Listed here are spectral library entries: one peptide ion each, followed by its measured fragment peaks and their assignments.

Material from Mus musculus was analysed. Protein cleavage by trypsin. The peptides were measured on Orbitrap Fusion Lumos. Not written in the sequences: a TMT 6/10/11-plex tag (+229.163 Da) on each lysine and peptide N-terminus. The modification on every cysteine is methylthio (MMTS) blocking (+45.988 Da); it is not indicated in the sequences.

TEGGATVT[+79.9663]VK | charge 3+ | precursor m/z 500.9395
155.117 34
173.128 43
178.325 76
183.112 82
230.170 279 cleaved tag
284.160 69
317.202 37
329.228 48 y4-H3PO4 2+
344.213 35
350.694 40
364.692 41
373.697 54
376.275 999 y1
400.228 142
445.296 39
451.296 65
451.801 340
455.744 56 y6-NH3 2+
457.297 37
460.260 36 b2
460.812 66
462.277 87
464.757 51
468.281 73 p-H3PO4 3+
473.291 102
475.343 193 y2
491.280 43
517.281 54 b3
526.317 49
558.380 320 y3-H3PO4
574.302 244 b4
586.375 97
617.344 104 a5
645.339 420 b5
657.448 78 y4-H3PO4
702.361 69
718.392 68 a6
728.376 191 b6-H2O
746.387 343 b6
928.491 198 b8-H3PO4
How sure: very strong

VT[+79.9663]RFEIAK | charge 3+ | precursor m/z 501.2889
120.081 17 imm F
230.170 40 cleaved tag
276.178 11
284.692 26 b3-H3PO4 2+
376.275 35 y1
408.750 20
412.275 13 b2-H3PO4
422.747 43 b5-H3PO4 2+
447.312 79 y2
462.627 19
468.296 35
468.630 999 p-H3PO4 3+
474.633 167
496.807 15 y6 2+
523.813 34
538.326 13 y7-H3PO4 2+
551.349 21
560.396 45 y3
587.860 18
616.372 12
623.379 28
623.878 127
625.383 105
632.884 15
634.389 13
689.439 14 y4
698.418 23
827.460 32
836.506 19 y5
1089.622 10
How sure: very strong

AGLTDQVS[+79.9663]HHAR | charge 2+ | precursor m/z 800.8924
110.071 32 imm H
175.118 52 y1
176.159 13
178.326 37
230.170 75 cleaved tag
247.196 17
248.180 13
273.212 19 a1
301.207 30 b1
358.229 19 b2
443.317 20 a3
471.312 31 b3
520.272 18 y4
546.802 16
615.333 13
629.329 24 b10-H3PO4 2+
664.849 20 b11-H3PO4 2+
673.853 16
687.387 83 b5
721.888 38
730.893 17
736.897 13
742.898 55
743.390 89
751.904 999 p-H3PO4 2+
760.909 104
815.444 28 b6
816.421 93 y7-H3PO4
914.515 15 b7
931.449 16 y8-H3PO4
983.534 25 b8-H3PO4
1032.493 28 y9-H3PO4
1092.602 18
1120.591 29 b9-H3PO4
1202.599 26 y11-H3PO4
1257.648 14 b10-H3PO4
1273.637 30
1344.674 60
1347.683 29
1348.683 35
How sure: very strong

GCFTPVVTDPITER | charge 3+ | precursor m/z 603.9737
102.055 39 imm E
110.071 45
120.081 78 imm F
158.117 97
169.133 107 PV-CO internal
175.119 86 y1
178.323 93
183.149 56 PI-CO internal
197.128 81 PV internal
201.123 30 VT internal
211.144 24 PI internal
230.170 112 cleaved tag
257.149 43
308.176 77 y5 2+
319.653 32
333.651 105
376.275 112
382.177 51
391.182 35
405.209 57 y3
436.188 102 b2
518.293 51 y4
555.262 81 a3
583.257 254 b3
598.319 47 y5-NH3
615.346 999 y5
640.278 112
656.310 83 a4
666.294 322 b4-H2O
684.304 706 b4
700.381 25
730.373 108 y6
831.420 257 y7
852.430 102 a6
880.425 295 b6
930.488 256 y8
979.495 35 b7
988.522 28
1029.556 60 y9
1126.609 44 y10
How sure: very strong